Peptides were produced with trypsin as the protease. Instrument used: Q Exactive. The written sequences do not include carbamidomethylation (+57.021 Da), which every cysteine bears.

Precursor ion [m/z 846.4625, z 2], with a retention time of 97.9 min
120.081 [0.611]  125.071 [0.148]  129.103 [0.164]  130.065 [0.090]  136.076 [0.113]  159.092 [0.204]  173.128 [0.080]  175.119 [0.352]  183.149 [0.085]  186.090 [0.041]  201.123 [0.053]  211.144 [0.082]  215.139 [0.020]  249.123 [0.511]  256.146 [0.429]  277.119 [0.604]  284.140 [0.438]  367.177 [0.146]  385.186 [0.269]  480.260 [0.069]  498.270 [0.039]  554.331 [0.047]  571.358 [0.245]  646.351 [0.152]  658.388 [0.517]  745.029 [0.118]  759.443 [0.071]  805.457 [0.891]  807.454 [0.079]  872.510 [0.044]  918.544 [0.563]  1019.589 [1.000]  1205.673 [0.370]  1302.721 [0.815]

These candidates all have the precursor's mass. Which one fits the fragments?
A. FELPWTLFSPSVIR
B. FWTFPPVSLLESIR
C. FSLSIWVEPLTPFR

The answer is A. Ion matches (b and y): 9 for A, 1 for B and 1 for C.

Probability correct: 99%
Assigned peaks: 120.081 = imm F | 159.092 = imm W | 175.119 = y_1 | 183.149 = int. LP-CO | 211.144 = int. LP | 215.139 = int. TL | 249.123 = a_2 | 256.146 = int. PW-CO | 277.119 = b_2 | 284.140 = int. PW | 367.177 = int. PWT-H2O | 385.186 = int. PWT | 498.270 = int. LPWT | 554.331 = y_5-NH3 | 571.358 = y_5 | 658.388 = y_6 | 805.457 = y_7 | 918.544 = y_8 | 1019.589 = y_9 | 1205.673 = y_10 | 1302.721 = y_11